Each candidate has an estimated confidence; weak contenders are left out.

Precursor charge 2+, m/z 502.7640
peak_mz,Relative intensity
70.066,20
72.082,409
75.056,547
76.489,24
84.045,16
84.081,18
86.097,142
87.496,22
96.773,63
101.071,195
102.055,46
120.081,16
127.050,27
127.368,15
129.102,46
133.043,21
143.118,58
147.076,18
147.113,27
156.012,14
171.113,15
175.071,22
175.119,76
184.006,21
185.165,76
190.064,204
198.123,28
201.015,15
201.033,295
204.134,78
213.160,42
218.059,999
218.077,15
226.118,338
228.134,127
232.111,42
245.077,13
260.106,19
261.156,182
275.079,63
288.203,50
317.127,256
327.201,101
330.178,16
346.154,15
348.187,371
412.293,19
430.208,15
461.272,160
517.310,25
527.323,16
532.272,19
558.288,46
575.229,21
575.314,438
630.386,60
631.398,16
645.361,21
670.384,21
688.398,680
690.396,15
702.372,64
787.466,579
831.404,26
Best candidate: GC(+57.02)VINISGGK
Probability correct: 99%
Molecular formula: C41H73N13O14S; Calculated mass: 1003.5121 Da; Mass error: +1.4 ppm; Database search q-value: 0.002
Fragment matches: 218.059: b2, 688.398: y7, 787.466: y8, 575.314: y6, 72.082: imm. V, 348.187: y4, 317.127: b3, 190.064: a2, 261.156: y3, 461.272: y5, 86.097: imm. L/I, 228.134: IN internal, 327.201: VIN internal, 204.134: y2, 185.165: VI-CO internal, 129.102: y1-H2O, 558.288: y6-NH3, 232.111: C(+57.02)V-CO internal, 213.160: VI internal, 147.113: y1, 133.043: imm. C(cam), 670.384: y7-H2O, 260.106: C(+57.02)V internal, 84.081: imm. K-NH3, 330.178: y4-H2O, 430.208: b4

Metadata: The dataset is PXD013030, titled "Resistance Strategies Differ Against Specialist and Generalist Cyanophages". Sample details: organism: Synechococcus; treatment: cyanophage infection. For digestion, trypsin was used. Run on Q Exactive, fragmented with HCD.